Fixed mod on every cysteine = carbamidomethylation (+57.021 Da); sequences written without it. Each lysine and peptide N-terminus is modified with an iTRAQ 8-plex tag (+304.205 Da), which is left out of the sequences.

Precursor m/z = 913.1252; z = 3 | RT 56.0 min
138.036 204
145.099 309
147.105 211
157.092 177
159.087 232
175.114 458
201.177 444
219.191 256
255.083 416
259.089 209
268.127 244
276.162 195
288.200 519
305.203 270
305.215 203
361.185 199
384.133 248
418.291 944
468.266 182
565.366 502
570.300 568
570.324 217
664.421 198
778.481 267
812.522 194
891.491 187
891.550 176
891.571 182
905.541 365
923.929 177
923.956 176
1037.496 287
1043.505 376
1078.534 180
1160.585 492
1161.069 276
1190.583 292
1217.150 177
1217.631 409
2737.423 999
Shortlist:
#1 IFVGGIPSTVTEDEFRDFFTR: probable, 90%
Calculated mass: 2736.4066 Da; Precursor mass error: -19.3 ppm; Intensity explained: 33%; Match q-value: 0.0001; Species: Arachis hypogaea; Measured neutral mass: 2736.354 Da
Peak assignments: {"b1": 418.291, "y4": 570.300, "b2": 565.366, "y20++": 1160.585, "y18++": 1037.496, "b5": 778.481, "int. FVGG": 361.185, "b3": 664.421, "y2": 276.162, "y19-NH3++": 1078.534, "y15++": 923.929, "b6": 891.550}

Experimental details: The sample was sourced from Arachis hypogaea. The sample: run type: fraction series; material: shell; extract: high-pH reversed-phase peptide fraction; itraq channels: mixed treatment conditions. The proteins underwent trypsin digestion. MS instrument: TripleTOF 5600.